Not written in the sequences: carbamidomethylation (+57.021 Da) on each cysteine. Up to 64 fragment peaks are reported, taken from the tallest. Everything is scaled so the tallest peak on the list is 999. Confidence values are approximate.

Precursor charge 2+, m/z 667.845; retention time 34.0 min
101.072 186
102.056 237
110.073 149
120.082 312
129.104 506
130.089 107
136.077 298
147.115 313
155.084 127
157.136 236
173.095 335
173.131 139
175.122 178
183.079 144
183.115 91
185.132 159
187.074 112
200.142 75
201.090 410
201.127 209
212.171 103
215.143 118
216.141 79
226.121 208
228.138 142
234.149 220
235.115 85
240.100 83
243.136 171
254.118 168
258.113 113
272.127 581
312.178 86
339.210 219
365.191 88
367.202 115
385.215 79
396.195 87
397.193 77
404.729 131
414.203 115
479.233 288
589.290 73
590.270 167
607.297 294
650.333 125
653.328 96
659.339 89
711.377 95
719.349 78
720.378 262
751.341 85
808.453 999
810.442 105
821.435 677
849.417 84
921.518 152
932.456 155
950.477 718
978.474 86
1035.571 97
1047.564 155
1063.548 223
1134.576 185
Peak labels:
y(1)+ +K	147.12
y(2)+ +S	234.15
y(3)+ +M	365.19
y(4)+ +N	479.23
y(5)+ +Q	607.30
y(6)+ +I	720.38
y(7)+ +T	821.44
y(8)+ +E	950.48
y(9)+ +L	1063.55
y(10)+ +A	1134.58
b(2)+ +EA	201.09
b(3)+ +A	272.13
b(4)+ +L	385.22
y(1)-H2O+	129.10
y(1)-NH3+	130.09
y(2)-H2O+	216.14
y(5)-H2O+	589.29
y(5)-NH3+	590.27
y(8)-H2O+	932.46
b(2)-H2O+	183.08
b(3)-H2O+	254.12
b(4)-H2O+	367.20
a(1)+	102.06
a(2)+	173.10
prec-NH3++	659.34
int AL-CO	157.14
int AL	185.13
int TI	215.14
int LE	243.14
imm Q	101.07
Putative peptide: EAALETIQNMSK, confident, 99%
Mods: none | Molecular formula: C55H95N15O21S | Monoisotopic mass: 1333.6548 Da | Explained intensity: 58% | Cleavages seen: 10 of 11 | Protein match: 26S proteasome non-ATPase regulatory subunit 11 (PSMD11, O00231) | Position in protein: 398-409 | Species: Homo sapiens | Precursor neutral mass: 1333.675 Da | Order not shown by the fragments: E1-A2

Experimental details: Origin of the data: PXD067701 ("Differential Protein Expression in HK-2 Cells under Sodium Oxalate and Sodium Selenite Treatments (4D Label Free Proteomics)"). Sample source (organism): Homo sapiens. The digest was prepared with trypsin. Peptides were fragmented with HCD and the spectra were recorded on Q Exactive.